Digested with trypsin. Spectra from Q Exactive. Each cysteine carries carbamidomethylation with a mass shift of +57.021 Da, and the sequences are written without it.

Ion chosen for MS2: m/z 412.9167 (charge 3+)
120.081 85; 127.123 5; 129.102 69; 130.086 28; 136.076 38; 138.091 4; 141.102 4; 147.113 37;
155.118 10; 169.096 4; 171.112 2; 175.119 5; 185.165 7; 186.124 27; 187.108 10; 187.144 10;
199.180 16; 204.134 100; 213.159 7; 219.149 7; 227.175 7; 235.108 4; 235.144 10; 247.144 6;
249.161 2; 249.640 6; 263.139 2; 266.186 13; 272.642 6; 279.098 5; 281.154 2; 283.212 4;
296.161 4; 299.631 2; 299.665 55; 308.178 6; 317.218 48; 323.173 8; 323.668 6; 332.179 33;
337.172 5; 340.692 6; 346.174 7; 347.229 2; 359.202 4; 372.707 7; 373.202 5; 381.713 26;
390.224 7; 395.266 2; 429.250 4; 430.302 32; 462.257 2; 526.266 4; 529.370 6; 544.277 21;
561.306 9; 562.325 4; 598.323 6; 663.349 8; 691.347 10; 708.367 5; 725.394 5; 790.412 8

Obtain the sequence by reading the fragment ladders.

Charge 3+ and m/z 412.9167 put the neutral mass of the precursor at 1235.728 Da.

y ions read from the C-terminal end; the starting point is water plus a proton (19.018):
y1 147.113: +128.095 = K
y2 204.134: +57.021 = G
y3 317.218: +113.084 = L/I
y4 430.302: +113.084 = L/I
y5 529.370: +99.068 = V
Going from the last y ion to the whole peptide (MH+): 707.37 = a stretch that the mass alone does not identify

Start at 1.007 (a proton) and follow the b series from the N-terminus:
b1 155.118: +154.111 = K with the terminal +26.02
b2 283.212: +128.094 = K
b4 561.306: +278.094 = a gap that fits D + Y, or F + M, or M + M(+15.99) (order open)
b5 708.367: +147.061 = F

Partial sequence: [Delta:H(2)C(2)]-KK{278.094}FVLLGK. Each L may be isoleucine.

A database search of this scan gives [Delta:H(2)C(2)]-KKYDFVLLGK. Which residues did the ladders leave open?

- YD: calculated 278.090, observed 278.094
Total: 1235.728 Da calculated, 1235.728 Da from the precursor.

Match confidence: 90%
Peak assignments:
- 120.081: Imm-F
- 127.123: a_1
- 129.102: y_1-H2O
- 130.086: y_1-NH3
- 136.076: Imm-Y
- 147.113: y_1
- 155.118: b_1
- 171.112: int(LG)
- 185.165: int(VL-CO)
- 186.124: y_2-H2O
- 187.108: y_2-NH3
- 199.180: int(LL-CO)
- 204.134: y_2
- 213.159: int(VL)
- 219.149: int(FV-CO)
- 227.175: int(LL)
- 247.144: int(FV)
- 266.186: b_2-NH3
- 272.642: b_4-NH3 2+
- 279.098: int(YD)
- 281.154: b_4 2+
- 283.212: b_2
- 317.218: y_3
- 346.174: b_5-NH3 2+
- 429.250: b_3-NH3
- 430.302: y_4
- 529.370: y_5
- 544.277: b_4-NH3
- 561.306: b_4
- 691.347: b_5-NH3
- 708.367: b_5
- 790.412: b_6-NH3